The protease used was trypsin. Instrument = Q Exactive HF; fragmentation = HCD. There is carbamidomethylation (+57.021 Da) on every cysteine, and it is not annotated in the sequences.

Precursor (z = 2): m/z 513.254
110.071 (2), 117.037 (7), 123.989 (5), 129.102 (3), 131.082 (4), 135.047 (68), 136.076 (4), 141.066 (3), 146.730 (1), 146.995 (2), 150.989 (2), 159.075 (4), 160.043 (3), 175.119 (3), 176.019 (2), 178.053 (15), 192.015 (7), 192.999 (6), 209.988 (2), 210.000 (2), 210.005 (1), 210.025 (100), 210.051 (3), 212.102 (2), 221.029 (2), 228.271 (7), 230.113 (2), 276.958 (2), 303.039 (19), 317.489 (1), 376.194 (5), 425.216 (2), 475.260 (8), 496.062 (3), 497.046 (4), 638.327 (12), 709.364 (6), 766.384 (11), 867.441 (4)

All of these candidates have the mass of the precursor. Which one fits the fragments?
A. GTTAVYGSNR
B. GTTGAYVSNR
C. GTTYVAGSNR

B, which is GTTGAYVSNR.

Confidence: very strong
Peak labels: 131.082 is a2+, 136.076 is immonium Y, 141.066 is b2-H2O+, 159.075 is b2+, 175.119 is y1+, 376.194 is y3+, 425.216 is y8-H2O++, 475.260 is y4+, 638.327 is y5+, 709.364 is y6+, 766.384 is y7+, 867.441 is y8+